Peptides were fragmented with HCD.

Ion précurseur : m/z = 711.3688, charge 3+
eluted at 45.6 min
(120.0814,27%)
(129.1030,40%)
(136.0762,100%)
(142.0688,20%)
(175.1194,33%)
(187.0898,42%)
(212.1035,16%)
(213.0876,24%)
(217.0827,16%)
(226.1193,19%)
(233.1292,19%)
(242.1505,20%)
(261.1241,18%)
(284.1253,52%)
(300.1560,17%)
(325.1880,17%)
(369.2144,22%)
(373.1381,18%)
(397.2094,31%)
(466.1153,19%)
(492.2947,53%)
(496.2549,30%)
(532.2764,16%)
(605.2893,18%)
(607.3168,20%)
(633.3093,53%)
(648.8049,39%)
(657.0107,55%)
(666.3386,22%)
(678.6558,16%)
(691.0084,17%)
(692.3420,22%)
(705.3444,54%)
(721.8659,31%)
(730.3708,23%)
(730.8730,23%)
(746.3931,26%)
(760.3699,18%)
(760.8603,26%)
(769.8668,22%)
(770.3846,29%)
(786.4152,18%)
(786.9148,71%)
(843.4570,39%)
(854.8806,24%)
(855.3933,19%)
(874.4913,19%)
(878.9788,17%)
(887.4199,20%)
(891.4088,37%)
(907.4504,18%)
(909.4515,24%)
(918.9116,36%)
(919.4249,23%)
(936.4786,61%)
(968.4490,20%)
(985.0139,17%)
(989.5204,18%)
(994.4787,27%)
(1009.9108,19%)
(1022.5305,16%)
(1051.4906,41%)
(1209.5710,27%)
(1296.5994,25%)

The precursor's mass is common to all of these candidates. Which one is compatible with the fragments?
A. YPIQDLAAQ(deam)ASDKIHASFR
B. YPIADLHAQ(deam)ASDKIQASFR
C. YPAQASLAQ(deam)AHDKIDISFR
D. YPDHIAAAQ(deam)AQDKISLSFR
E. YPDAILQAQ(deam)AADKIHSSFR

E fits best.

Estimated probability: 85%
Other contenders: YPDAILQ(deam)AQAADKIHSSFR (10%)
Ions assigned, assuming the first: [(120.0814, "F immonium"), (136.0762, "Y immonium"), (175.1194, "y1"), (233.1292, "a2"), (261.1241, "b2"), (284.1253, "internal-PDA"), (300.1560, "internal-DAI"), (397.2094, "internal-PDAI"), (496.2549, "y4"), (633.3093, "y5"), (657.0107, "y18^3+"), (666.3386, "y12^2+"), (721.8659, "y13-17^2+"), (730.3708, "y13^2+"), (730.8730, "y13^2+ iso1"), (746.3931, "y6"), (786.9148, "y14^2+"), (843.4570, "y15^2+"), (874.4913, "y7"), (878.9788, "y16^2+"), (936.4786, "y17^2+"), (985.0139, "y18^2+"), (989.5204, "y8")]